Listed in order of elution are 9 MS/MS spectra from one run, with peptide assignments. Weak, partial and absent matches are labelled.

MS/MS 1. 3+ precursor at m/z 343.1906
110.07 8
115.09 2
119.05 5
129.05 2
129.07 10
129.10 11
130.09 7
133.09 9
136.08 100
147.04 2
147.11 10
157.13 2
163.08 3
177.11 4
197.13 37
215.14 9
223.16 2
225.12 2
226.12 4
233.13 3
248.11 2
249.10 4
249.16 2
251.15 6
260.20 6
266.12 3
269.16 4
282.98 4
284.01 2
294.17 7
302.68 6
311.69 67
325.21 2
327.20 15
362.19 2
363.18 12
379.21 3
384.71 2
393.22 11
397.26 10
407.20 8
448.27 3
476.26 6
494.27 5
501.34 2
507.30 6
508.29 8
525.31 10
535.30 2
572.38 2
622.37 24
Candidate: EIYPQHLK
P(correct): 99%
Modifications: none; Calculated mass: 1026.5498 Da; Mass error: +0.1 ppm; Cleavages seen: 6 of 7; Measured neutral mass: 1026.550 Da; Stretches of unproven order: E1-I2
Interpreted peaks:
* 147.11 = y1
* 260.20 = y2
* 397.26 = y3
* 525.31 = y4
* 622.37 = y5
* 311.69 = y5++
* 393.22 = y6++
* 129.10 = y1-H2O
* 130.09 = y1-NH3
* 507.30 = y4-H2O
* 508.29 = y4-NH3
* 384.71 = y6-NH3++
* 225.12 = b2-H2O
* 215.14 = a2
* 223.16 = int(HL-CO)
* 226.12 = int(PQ)
* 251.15 = int(HL)
* 266.12 = int(QH)
* 363.18 = int(PQH)
* 379.21 = int(QHL)
* 476.26 = int(PQHL)
* 110.07 = imm H
* 136.08 = imm Y

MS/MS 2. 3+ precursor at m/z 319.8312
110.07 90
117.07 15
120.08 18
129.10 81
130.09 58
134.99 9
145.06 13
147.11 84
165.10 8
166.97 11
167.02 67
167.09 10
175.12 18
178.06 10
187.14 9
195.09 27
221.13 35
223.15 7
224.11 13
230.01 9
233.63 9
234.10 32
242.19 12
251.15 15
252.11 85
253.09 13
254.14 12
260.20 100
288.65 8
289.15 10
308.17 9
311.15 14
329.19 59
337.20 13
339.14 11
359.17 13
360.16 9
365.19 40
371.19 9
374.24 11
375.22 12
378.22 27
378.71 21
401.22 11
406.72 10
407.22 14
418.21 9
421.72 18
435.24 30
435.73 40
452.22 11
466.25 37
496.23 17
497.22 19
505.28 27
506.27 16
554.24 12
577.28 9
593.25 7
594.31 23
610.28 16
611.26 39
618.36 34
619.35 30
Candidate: SGGHLMN[+0.9840]LK
P(correct): 98%
Modifications: deamidation on N7; Calculated mass: 956.4750 Da; Mass error: -3.3 ppm; Cleavages seen: 8 of 8; Measured neutral mass: 956.472 Da; Stretches of unproven order: none
Interpreted peaks:
* 147.11 = y1
* 260.20 = y2
* 375.22 = y3
* 506.27 = y4
* 619.35 = y5
* 378.71 = y6++
* 407.22 = y7++
* 435.73 = y8++
* 145.06 = b2
* 339.14 = b4
* 452.22 = b5
* 129.10 = y1-H2O
* 130.09 = y1-NH3
* 242.19 = y2-H2O
* 117.07 = a2
* 311.15 = a4
* 252.11 = int(GGH)
* 308.17 = int(GHL)
* 360.16 = int(LMN[+0.9840])
* 365.19 = int(GGHL)
* 497.22 = int(HLMN[+0.9840])
* 110.07 = imm H

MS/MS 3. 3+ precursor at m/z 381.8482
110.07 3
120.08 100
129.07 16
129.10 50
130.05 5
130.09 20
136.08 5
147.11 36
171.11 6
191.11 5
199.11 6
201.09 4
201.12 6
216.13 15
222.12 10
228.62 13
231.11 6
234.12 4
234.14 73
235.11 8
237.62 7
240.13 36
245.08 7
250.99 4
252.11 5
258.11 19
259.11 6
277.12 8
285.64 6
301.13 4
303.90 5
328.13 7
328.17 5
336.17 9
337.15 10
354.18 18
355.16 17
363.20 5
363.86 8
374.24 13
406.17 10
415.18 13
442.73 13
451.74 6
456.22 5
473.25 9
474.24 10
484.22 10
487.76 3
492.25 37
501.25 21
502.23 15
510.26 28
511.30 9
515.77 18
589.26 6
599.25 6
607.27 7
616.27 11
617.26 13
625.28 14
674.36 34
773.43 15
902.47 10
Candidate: EKNFDEFSK
P(correct): 99%
Modifications: none; Calculated mass: 1142.5244 Da; Mass error: -1.4 ppm; Cleavages seen: 5 of 8; Measured neutral mass: 1142.523 Da; Stretches of unproven order: E1-F4
Interpreted peaks:
* 147.11 = y1
* 234.14 = y2
* 191.11 = y3++
* 510.26 = y4
* 625.28 = y5
* 129.10 = y1-H2O
* 130.09 = y1-NH3
* 216.13 = y2-H2O
* 363.20 = y3-H2O
* 492.25 = y4-H2O
* 607.27 = y5-H2O
* 240.13 = b2-H2O
* 354.18 = b3-H2O
* 355.16 = b3-NH3
* 501.25 = b4-H2O
* 502.23 = b4-NH3
* 616.27 = b5-H2O
* 617.26 = b5-NH3
* 235.11 = int(FS)
* 245.08 = int(DE)
* 120.08 = imm F

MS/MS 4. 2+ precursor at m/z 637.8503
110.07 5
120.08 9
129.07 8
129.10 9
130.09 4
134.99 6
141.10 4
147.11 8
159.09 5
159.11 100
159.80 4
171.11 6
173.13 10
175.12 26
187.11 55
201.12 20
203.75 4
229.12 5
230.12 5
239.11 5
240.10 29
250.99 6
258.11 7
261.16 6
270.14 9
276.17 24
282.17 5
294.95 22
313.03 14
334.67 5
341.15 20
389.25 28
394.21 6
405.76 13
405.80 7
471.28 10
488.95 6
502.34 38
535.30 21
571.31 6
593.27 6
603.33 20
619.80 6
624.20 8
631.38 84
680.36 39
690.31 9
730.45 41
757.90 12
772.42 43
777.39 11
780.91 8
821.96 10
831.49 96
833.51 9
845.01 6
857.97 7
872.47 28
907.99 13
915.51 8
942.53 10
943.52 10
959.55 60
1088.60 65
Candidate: SVQ[+0.9840]QTVELLTR
P(correct): 99%
Modifications: deamidation on Q3; Calculated mass: 1273.6878 Da; Mass error: -1.4 ppm; Cleavages seen: 9 of 10; Measured neutral mass: 1273.686 Da; Stretches of unproven order: S1-V2
Interpreted peaks:
* 175.12 = y1
* 276.17 = y2
* 389.25 = y3
* 502.34 = y4
* 631.38 = y5
* 730.45 = y6
* 831.49 = y7
* 959.55 = y8
* 1088.60 = y9
* 187.11 = b2
* 942.53 = y8-NH3
* 471.28 = y8-H2O++
* 159.11 = a2
* 173.13 = int(TV-CO)
* 201.12 = int(TV)
* 229.12 = int(VQ[+0.9840])
* 258.11 = int(Q[+0.9840]Q)

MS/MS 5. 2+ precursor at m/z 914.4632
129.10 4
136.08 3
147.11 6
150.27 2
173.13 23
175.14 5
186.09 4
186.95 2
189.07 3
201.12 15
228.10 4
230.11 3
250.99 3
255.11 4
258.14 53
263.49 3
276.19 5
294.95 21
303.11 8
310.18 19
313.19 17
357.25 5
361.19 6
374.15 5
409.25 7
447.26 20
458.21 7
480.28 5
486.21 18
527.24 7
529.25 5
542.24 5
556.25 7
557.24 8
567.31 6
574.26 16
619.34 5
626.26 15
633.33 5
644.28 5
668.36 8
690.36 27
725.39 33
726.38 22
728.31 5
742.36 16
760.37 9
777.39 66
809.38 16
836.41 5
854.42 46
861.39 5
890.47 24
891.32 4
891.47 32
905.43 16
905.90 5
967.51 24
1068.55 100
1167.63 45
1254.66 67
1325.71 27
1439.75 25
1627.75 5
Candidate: SLGMNASVTIEGTSAVYK
P(correct): 99%
Modifications: none; Calculated mass: 1826.9084 Da; Mass error: +1.9 ppm; Cleavages seen: 16 of 17; Measured neutral mass: 1826.912 Da; Stretches of unproven order: S1-L2
Interpreted peaks:
* 147.11 = y1
* 310.18 = y2
* 409.25 = y3
* 480.28 = y4
* 567.31 = y5
* 668.36 = y6
* 725.39 = y7
* 854.42 = y8
* 967.51 = y9
* 1068.55 = y10
* 1167.63 = y11
* 1254.66 = y12
* 1325.71 = y13
* 1439.75 = y14
* 201.12 = b2
* 258.14 = b3
* 574.26 = b6
* 760.37 = b8
* 129.10 = y1-H2O
* 836.41 = y8-H2O
* 777.39 = y15-NH3++
* 486.21 = b5-NH3
* 556.25 = b6-H2O
* 557.24 = b6-NH3
* 644.28 = b7-NH3
* 742.36 = b8-H2O
* 173.13 = a2
* 186.09 = int(NA)
* 189.07 = int(GM)
* 303.11 = int(GMN)
* 374.15 = int(GMNA)
* 136.08 = imm Y

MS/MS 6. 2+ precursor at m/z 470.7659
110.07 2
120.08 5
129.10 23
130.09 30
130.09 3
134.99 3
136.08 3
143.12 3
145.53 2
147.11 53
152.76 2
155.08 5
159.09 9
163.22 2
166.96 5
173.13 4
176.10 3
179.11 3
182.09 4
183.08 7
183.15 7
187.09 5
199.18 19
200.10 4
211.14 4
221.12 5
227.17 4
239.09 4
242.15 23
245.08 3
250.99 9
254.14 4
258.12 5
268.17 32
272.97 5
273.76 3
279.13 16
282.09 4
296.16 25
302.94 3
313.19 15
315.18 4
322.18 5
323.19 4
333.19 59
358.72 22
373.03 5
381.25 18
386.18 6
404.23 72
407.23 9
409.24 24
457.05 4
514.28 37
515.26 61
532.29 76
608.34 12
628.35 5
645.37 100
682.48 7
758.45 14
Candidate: [-17.0265]-QAILQAWK
P(correct): 99%
Modifications: cyclisation to pyroglutamate on the N-terminus; Calculated mass: 939.5178 Da; Mass error: -0.6 ppm; Cleavages seen: 6 of 7; Measured neutral mass: 939.517 Da; Stretches of unproven order: Q1-A2
Interpreted peaks:
* 147.11 = y1
* 333.19 = y2
* 404.23 = y3
* 532.29 = y4
* 645.37 = y5
* 323.19 = y5++
* 758.45 = y6
* 183.08 = b2
* 296.16 = b3
* 409.24 = b4
* 608.34 = b6
* 129.10 = y1-H2O
* 130.09 = y1-NH3
* 315.18 = y2-H2O
* 514.28 = y4-H2O
* 515.26 = y4-NH3
* 279.13 = b3-NH3
* 155.08 = a2
* 268.17 = a3
* 381.25 = a4
* 199.18 = int(IL-CO)
* 200.10 = int(QA)
* 227.17 = int(IL)
* 242.15 = int(LQ)
* 258.12 = int(AW)
* 313.19 = int(LQA)
* 386.18 = int(QAW)
* 159.09 = imm W

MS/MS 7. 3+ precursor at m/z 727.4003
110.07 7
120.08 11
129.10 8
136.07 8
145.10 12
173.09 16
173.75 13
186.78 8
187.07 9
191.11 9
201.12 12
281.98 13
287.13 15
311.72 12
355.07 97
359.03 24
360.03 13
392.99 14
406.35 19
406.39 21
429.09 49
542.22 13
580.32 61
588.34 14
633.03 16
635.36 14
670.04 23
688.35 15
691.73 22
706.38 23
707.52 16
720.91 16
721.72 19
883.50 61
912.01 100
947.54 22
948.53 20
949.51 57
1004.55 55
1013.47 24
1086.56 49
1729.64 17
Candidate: ATNAGPLDKILHGSVGYLTPR
P(correct): 90%
Modifications: none; Calculated mass: 2179.1750 Da; Mass error: +1.9 ppm; Cleavages seen: 8 of 20; Measured neutral mass: 2179.179 Da; Stretches of unproven order: A1-T2, P6-D8, K9-L11, G13-V15, G16-R21
Interpreted peaks:
* 706.38 = y6
* 949.51 = y9
* 1086.56 = y10
* 720.91 = y13++
* 883.50 = y16++
* 912.01 = y17++
* 947.54 = y18++
* 1004.55 = y19++
* 670.04 = y19+++
* 173.09 = b2
* 287.13 = b3
* 145.10 = a2
* 721.72 = precursor-NH3+++
* 110.07 = imm H
* 136.07 = imm Y

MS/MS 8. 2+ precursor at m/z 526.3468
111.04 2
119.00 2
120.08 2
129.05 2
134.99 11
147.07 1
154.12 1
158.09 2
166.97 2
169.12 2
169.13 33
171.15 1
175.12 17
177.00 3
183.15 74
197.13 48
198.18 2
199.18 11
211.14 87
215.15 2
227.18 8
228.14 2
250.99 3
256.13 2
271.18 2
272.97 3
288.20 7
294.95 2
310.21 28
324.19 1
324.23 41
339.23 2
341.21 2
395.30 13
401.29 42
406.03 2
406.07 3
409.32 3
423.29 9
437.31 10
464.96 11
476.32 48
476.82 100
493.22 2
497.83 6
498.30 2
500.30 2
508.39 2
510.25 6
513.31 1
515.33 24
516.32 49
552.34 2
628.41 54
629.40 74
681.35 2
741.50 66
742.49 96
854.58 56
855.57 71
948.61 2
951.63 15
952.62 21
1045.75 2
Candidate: VPLILN[+0.9840]LIR
P(correct): 99%
Modifications: deamidation on N6; Calculated mass: 1050.6801 Da; Mass error: -1.0 ppm; Cleavages seen: 8 of 8; Measured neutral mass: 1050.679 Da; Stretches of unproven order: none
Interpreted peaks:
* 175.12 = y1
* 288.20 = y2
* 401.29 = y3
* 516.32 = y4
* 629.40 = y5
* 742.49 = y6
* 855.57 = y7
* 952.62 = y8
* 476.82 = y8++
* 197.13 = b2
* 310.21 = b3
* 423.29 = b4
* 158.09 = y1-NH3
* 271.18 = y2-NH3
* 498.30 = y4-H2O
* 169.13 = a2
* 395.30 = a4
* 183.15 = int(PL-CO)
* 199.18 = int(LI-CO)
* 211.14 = int(PL)
* 227.18 = int(LI)
* 324.23 = int(PLI)
* 437.31 = int(PLIL)
* 552.34 = int(PLILN[+0.9840])

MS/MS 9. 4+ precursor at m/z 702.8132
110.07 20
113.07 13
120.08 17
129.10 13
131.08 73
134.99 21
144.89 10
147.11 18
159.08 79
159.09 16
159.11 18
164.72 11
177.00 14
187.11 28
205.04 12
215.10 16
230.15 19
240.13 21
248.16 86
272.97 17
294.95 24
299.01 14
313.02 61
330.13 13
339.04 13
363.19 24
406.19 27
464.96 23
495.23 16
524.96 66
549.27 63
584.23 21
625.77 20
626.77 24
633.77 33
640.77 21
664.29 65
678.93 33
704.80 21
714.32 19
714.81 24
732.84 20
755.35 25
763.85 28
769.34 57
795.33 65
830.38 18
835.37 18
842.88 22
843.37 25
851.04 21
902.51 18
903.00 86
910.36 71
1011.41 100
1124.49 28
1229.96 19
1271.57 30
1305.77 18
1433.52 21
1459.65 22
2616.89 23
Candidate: ASVDVDMHM[+15.9949]DLHGLFITDMDWDTK
P(correct): 50%
Competing matches: ASVDVDM[+15.9949]HMDLHGLFITDMDWDTK (prob. 45%)
Positional isomers that this scan does not fully resolve.
Measured neutral mass: 2807.224 Da
Interpreted peaks for the first candidate:
* 147.11 = y1
* 248.16 = y2
* 363.19 = y3
* 549.27 = y4
* 664.29 = y5
* 795.33 = y6
* 910.36 = y7
* 1011.41 = y8
* 1124.49 = y9
* 1271.57 = y10
* 851.04 = y21+++
* 159.08 = b2
* 769.34 = b14++
* 842.88 = b15++
* 129.10 = y1-H2O
* 240.13 = b3-H2O
* 131.08 = a2
* 230.15 = a3
* 159.11 = int(SV-CO)
* 187.11 = int(SV)
* 215.10 = int(VD)
* 330.13 = int(DVD)
* 110.07 = imm H
* 120.08 = imm F
* 159.09 = imm W
* 843.37 = b15++ isotope

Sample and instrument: The sample analysed here came from Homo sapiens. The sample was digested using trypsin. Fragmentation by HCD.